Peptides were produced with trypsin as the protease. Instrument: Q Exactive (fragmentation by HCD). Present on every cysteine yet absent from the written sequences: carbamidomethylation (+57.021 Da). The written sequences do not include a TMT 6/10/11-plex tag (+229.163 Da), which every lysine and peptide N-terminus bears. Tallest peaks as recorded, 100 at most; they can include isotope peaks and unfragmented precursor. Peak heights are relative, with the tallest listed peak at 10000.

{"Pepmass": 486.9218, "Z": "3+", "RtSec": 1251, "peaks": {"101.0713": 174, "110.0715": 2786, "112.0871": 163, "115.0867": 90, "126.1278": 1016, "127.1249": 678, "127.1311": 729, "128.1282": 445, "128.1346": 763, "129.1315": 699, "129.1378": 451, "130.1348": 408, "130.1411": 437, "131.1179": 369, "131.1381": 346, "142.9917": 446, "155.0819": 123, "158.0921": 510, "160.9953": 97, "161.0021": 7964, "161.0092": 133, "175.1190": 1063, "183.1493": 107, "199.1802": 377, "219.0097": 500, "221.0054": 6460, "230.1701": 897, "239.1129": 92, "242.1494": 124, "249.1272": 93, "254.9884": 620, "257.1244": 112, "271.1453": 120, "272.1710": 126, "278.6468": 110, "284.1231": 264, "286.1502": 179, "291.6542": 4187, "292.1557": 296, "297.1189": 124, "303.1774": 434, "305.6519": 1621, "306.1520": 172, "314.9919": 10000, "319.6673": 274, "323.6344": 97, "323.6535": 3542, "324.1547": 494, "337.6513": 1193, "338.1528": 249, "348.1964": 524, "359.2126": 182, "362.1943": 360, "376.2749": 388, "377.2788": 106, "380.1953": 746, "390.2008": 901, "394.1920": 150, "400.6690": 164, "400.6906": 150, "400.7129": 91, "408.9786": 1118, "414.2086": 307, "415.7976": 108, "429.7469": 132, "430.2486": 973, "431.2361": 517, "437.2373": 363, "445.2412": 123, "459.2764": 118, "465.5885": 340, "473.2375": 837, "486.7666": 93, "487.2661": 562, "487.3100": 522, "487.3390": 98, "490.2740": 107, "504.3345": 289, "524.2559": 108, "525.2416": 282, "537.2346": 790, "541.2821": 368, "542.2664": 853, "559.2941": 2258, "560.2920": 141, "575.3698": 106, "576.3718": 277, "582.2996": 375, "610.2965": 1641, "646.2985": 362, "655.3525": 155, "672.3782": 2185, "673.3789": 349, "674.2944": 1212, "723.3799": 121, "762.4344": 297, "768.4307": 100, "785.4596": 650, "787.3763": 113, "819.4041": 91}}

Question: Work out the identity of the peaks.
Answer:
- y1, 175.12
- y3, 303.18
- y4, 431.24
- y5, 559.29
- y6, 672.38
- y7, 785.46
- b1, 390.20
- b2, 537.23
- b3, 674.29
- b3 2+, 337.65
- b4, 787.38
- b4 2+, 394.19
- y1-NH3, 158.09
- y3-NH3, 286.15
- y4-NH3, 414.21
- y5-NH3, 542.27
- y6-NH3, 655.35
- y7-NH3, 768.43
- b2-CH4SO, 473.24
- b3-CH4SO, 610.30
- b4-CH4SO, 723.38
- a3, 646.30
- precursor-CH4SO 3+, 465.59
- int. QGA, 257.12
- immonium Q, 101.07
- immonium H, 110.07
- immonium R-NH3, 112.09
- tag ion, 230.17
- reporter ion, 126.13
- reporter ion, 127.12
- reporter ion, 127.13
- reporter ion, 128.13
- reporter ion, 128.13
- reporter ion, 129.13
- reporter ion, 129.14
- reporter ion, 130.13
- reporter ion, 130.14
- reporter ion, 131.14
- b3 2+ isotope, 338.15
- y5 isotope, 560.29
- y6 isotope, 673.38

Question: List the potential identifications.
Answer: CM[Oxidation]HLIQQGAR - 0.99